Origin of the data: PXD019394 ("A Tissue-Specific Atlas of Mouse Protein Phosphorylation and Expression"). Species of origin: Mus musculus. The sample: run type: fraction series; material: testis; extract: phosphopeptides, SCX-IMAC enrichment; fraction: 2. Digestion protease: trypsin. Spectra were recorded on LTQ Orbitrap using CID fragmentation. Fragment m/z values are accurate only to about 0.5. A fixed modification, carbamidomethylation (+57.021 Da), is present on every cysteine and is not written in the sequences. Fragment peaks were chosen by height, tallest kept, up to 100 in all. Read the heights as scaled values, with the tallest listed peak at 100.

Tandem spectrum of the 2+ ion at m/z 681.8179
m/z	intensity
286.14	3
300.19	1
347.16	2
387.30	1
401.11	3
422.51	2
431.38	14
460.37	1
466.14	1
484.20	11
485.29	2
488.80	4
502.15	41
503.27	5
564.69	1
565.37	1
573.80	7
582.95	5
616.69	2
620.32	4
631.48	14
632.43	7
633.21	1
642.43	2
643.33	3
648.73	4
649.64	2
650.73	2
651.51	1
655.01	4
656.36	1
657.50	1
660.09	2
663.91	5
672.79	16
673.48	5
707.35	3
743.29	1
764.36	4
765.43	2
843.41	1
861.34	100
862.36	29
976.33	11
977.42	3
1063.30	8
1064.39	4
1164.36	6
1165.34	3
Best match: TPTSDPGSCLTAR
Certainty: 0.99
PTMs: only the fixed ones
Elemental formula: C54H91N17O22S
Error: -2.4 ppm
Matched intensity: 81%
Source protein: Guanine nucleotide-binding protein-like 1 (Gnl1, P36916)
Location: 584-596
Protein's organism: Mus musculus
Measured neutral mass: 1361.621 Da
Peptide ends: one end was not made by the enzyme
Fragment ions:
y3+	347.16
y8++	431.38
b5-H2O+	484.20
b5-H2O+ 13C	485.29
y9++	488.80
b5+	502.15
b5+ 13C	503.27
y11++	582.95
y5+	620.32
y12++	631.48
precursor-H2O++	672.79
y6+	707.35
b8+	743.29
y7+	764.36
y7+ 13C	765.43
y8+	861.34
y8+ 13C	862.36
y9+	976.33
y9+ 13C	977.42
y10+	1063.30
y10+ 13C	1064.39
y11+	1164.36
y11+ 13C	1165.34